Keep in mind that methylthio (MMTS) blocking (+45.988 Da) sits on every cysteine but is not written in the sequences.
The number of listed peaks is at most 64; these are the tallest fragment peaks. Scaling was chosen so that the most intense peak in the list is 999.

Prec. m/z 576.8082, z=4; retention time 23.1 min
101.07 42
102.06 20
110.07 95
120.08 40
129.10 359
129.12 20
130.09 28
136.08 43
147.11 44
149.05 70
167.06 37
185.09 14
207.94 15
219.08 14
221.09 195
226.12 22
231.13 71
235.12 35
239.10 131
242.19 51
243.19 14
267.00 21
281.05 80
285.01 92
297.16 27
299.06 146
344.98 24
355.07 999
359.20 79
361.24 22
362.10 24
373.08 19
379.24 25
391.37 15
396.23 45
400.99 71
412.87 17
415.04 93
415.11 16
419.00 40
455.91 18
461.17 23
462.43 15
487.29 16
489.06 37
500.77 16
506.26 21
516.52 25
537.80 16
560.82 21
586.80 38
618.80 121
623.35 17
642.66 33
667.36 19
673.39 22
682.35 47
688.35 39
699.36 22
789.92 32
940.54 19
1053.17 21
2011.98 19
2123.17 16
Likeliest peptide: IKHPSYTLKPGDM[+15.9949]FSVKPDK
How sure: very likely
Modifications: oxidation on M13; Elemental formula: C105H166N26O30S; Monoisotopic mass: 2303.1984 Da; Precursor mass error: +2.3 ppm; Bond coverage: 8 of 19; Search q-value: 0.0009; Taxon: Saccharomyces cerevisiae; Measured neutral mass: 2303.204 Da
Annotation:
mz,ion
129.10,y1-H2O
618.80,y11^2+
110.07,imm. H
359.20,y3
242.19,b2
147.11,y1
136.08,imm. Y
120.08,imm. F
688.35,y18^3+
586.80,y11-CH4SO^2+
642.66,y17^3+
789.92,y14^2+
130.09,y1-NH3
516.52,y18^4+
379.24,b3
673.39,y6
361.24,b3-H2O
412.87,y11^3+
487.29,y4

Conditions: This one is from Saccharomyces cerevisiae. The study screens AMPylated (and phosphorylated) proteins in yeast mitochondria from wild-type cells and cells lacking the SelO-family AMPylase Fmp40. Percoll-purified mitochondria from both strains were analysed label-free, alongside Trx3-myc pull-downs from both backgrounds. A role for Atp16 serine 29 modification in ATP synthase coupling was then tested with point mutants. Sample conditions: material: mitochondria; method: Orbitrap Exploris 480, DDA positive mode. Protease used: trypsin.